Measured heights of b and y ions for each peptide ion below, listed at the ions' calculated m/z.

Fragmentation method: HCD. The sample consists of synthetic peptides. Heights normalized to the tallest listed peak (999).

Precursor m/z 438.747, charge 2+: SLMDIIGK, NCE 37
147.11	190	y1
201.12	460	b2
204.13	999	y2
317.22	679	y3
332.16	130	b3
430.30	200	y4
447.19	20	b4
545.33	230	y5
676.37	290	y6

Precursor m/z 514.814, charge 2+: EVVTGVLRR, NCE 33
175.12	999	y1
229.12	999	b2
272.19	10	y4++
300.70	100	y5++
328.19	150	b3
331.22	50	y2
351.22	290	y6++
400.76	799	y7++
429.23	40	b4
444.30	140	y3
450.29	759	y8++
486.26	40	b5
543.37	70	y4
585.32	40	b6
600.39	360	y5
701.44	599	y6
800.51	370	y7
854.51	310	b8

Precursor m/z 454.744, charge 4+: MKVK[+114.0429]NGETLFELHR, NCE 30
156.59	50	y2++
175.12	210	y1
201.12	10	b4+++
213.13	90	y3++
260.14	120	b2
277.66	30	y4++
301.18	30	b4++
312.18	310	y2
351.19	310	y5++
358.20	20	b5++
359.21	90	b3
386.71	20	b6++
407.73	140	y6++
425.26	480	y3
451.23	20	b7++
458.26	160	y7++
501.76	30	b8++
502.27	30	b12+++
519.61	20	y12+++
522.78	30	y8++
551.29	120	y9++
554.30	669	y4
558.30	60	b9++
562.31	70	y13+++
601.35	60	b4
608.31	70	y10++
701.37	999	y5
715.39	30	b5
729.38	30	y11++
772.41	20	b6
814.46	170	y6
915.50	120	y7
1002.50	30	b8

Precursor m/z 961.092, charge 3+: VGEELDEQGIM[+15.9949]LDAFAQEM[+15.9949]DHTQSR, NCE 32
157.10	559	b2
175.12	250	y1
262.15	360	y2
286.14	759	b3
314.66	70	y5++
372.18	150	y6++
390.21	340	y3
415.18	759	b4
445.69	90	y7++
491.26	619	y4
528.27	220	b5
574.24	130	y9++
609.76	340	y10++
628.32	999	y5
643.29	290	b6
683.30	250	y11++
718.81	250	y12++
743.34	300	y6
772.34	140	b7
776.33	270	y13++
832.87	220	y14++
890.38	310	y7
900.39	160	b8
906.39	360	y15++
957.42	160	b9
962.93	120	y16++
991.44	519	y17++
1019.42	450	y8
1055.47	190	y18++
1070.50	210	b10
1119.99	280	y19++
1147.48	460	y9
1177.50	330	y20++
1217.54	80	b11
1218.52	679	y10
1234.05	170	y21++
1365.59	320	y11
1436.62	320	y12
1516.68	50	b14
1551.65	150	y13
1664.73	80	y14

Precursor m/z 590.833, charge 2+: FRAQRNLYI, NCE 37
132.10	285	y1
295.17	535	y2
304.18	321	b2
330.19	464	b5++
375.21	36	b3
387.21	606	b6++
443.75	250	b7++
503.27	285	b4
517.30	178	y8++
525.29	178	b8++
659.37	107	b5
678.39	71	y5
806.45	178	y6
877.49	999	y7

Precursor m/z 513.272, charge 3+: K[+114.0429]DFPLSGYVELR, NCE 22
175.12	30	y1
258.66	120	y4++
288.20	130	y2
301.65	170	b4++
340.19	240	y5++
358.19	60	b5++
368.70	100	y6++
401.71	150	b6++
412.22	290	y7++
417.25	500	y3
430.22	30	b7++
505.24	320	b3
511.75	120	b8++
516.31	999	y4
561.28	50	b9++
590.82	10	y10++
602.29	500	b4
679.38	330	y5
715.38	559	b5
736.40	539	y6
802.41	220	b6
823.43	789	y7
859.43	470	b7
936.51	40	y8
1022.49	160	b8

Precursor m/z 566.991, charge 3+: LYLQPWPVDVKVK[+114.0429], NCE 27
261.16	40	y1
277.15	430	b2
294.20	10	y4++
360.22	60	y2
390.24	130	b3
449.77	500	y7++
488.32	120	y3
518.30	250	b4
542.81	50	y8++
587.39	170	y4
591.34	320	y9++
615.35	150	b5
655.37	40	y10++
702.41	539	y5
711.91	20	y11++
793.44	40	y12++
898.54	999	y7
1084.61	20	y8
1181.67	90	y9

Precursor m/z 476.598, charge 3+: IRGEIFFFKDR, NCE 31
175.12	250	y1
209.62	20	y3++
228.63	20	b4++
270.19	20	b2
283.16	190	y4++
285.17	20	b5++
290.15	150	y2
356.69	280	y5++
358.71	40	b6++
418.24	539	y3
430.23	120	y6++
456.26	470	b4
486.77	30	y7++
565.31	999	y4
569.34	839	b5
579.80	40	y9++
627.34	30	b10++
712.38	609	y5
716.41	699	b6
859.45	100	y6
863.48	200	b7
1010.55	30	b8

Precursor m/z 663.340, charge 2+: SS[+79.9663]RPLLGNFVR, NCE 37
175.12	270	y1
274.19	20	y2
421.26	30	y3
458.27	50	y8++
535.30	20	y4
536.32	50	y9++
592.32	190	y5
705.40	170	y6
818.49	70	y7
915.54	999	y8

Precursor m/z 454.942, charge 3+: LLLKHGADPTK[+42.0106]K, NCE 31
147.11	110	y1
227.18	250	b2
258.16	90	y4++
303.21	10	b5++
317.22	230	y2
367.24	10	b7++
418.27	120	y3
424.75	90	b8++
448.24	839	y8++
512.28	220	y9++
515.32	999	y4
568.82	420	y10++
625.37	360	y11++
630.35	110	y5
701.38	70	y6
758.40	420	y7
848.50	40	b8
895.46	390	y8
1023.56	20	y9

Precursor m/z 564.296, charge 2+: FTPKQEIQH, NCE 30
156.08	340	y1
249.12	160	b2
284.14	40	y2
391.71	50	y6++
397.22	50	y3
440.24	999	y7++
490.76	130	y8++
526.26	30	y4
654.32	90	y5
782.42	50	y6
844.46	20	b7
879.47	340	y7
972.51	40	b8